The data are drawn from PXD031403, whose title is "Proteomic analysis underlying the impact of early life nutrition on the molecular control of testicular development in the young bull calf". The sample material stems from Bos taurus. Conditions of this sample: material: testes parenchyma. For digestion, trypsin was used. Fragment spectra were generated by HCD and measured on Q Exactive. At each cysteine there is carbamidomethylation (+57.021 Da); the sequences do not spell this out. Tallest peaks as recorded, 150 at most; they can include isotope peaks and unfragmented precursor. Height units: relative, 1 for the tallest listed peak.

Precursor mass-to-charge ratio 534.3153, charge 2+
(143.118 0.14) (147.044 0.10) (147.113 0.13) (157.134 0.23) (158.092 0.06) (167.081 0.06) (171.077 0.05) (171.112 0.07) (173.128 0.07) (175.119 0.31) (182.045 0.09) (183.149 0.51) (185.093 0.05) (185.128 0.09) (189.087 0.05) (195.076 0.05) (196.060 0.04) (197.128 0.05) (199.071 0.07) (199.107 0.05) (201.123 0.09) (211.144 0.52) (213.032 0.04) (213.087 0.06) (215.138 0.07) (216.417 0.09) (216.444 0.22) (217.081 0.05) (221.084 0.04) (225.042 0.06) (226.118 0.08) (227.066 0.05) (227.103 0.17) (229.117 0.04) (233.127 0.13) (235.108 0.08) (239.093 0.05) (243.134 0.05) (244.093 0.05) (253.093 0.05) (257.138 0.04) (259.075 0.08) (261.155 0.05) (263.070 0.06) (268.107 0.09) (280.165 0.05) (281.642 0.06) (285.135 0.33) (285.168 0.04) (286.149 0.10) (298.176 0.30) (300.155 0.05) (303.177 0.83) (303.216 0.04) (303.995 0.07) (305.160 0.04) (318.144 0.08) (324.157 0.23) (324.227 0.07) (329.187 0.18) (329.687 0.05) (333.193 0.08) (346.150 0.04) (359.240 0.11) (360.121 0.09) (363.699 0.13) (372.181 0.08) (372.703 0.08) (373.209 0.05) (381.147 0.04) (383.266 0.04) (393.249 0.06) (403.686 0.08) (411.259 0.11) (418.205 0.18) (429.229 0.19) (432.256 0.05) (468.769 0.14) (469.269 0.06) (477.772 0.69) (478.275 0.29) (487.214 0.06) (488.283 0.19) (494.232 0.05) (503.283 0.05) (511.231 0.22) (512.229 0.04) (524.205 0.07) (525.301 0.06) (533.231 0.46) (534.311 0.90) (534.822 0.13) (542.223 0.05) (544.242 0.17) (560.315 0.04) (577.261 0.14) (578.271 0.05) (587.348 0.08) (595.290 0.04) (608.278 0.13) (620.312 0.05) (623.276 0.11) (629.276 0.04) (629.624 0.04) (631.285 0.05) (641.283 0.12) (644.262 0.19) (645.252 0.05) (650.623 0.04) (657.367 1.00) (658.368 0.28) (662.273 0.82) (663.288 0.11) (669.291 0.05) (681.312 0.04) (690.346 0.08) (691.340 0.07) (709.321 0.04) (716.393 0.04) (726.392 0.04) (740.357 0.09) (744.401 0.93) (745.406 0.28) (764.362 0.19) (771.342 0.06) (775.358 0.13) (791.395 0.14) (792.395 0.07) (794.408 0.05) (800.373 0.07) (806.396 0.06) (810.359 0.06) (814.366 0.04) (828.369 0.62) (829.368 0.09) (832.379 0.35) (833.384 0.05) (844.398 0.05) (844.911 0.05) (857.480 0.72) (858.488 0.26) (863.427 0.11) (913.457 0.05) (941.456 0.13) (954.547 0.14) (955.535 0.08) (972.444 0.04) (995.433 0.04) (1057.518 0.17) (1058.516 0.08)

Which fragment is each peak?
175.12 = y1 | 432.26 = y4 | 560.32 = y5 | 657.37 = y6 | 329.19 = y6++ | 744.40 = y7 | 372.70 = y7++ | 857.48 = y8 | 477.77 = y9++ | 211.14 = b2 | 324.23 = b3 | 411.26 = b4 | 158.09 = y1-NH3 | 726.39 = y7-H2O | 363.70 = y7-H2O++ | 468.77 = y9-H2O++ | 393.25 = b4-H2O | 183.15 = a2 | 383.27 = a4 | 534.31 = prec++ | 280.17 = int(PLS-H2O) | 298.18 = int(PLS) | 329.69 = y6++ 13C | 469.27 = y9-H2O++ 13C | 478.28 = y9++ 13C | 658.37 = y6 13C | 745.41 = y7 13C | 858.49 = y8 13C

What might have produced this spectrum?
LPLSPQGTVR
Match confidence: confident, 99%
Next best: -
Probably co-isolated: FHPEPYGLEDDQR, charge 3, m/z 534.91; its peaks: 285.14 = b2 | 303.18 = y2 | 418.21 = y3 | 511.23 = b4 | 533.23 = y4 | 608.28 = b5 | 662.27 = y5 | 771.34 = b6 | 775.36 = y6 | 828.37 = b7 | 832.38 = y7 | 941.46 = b8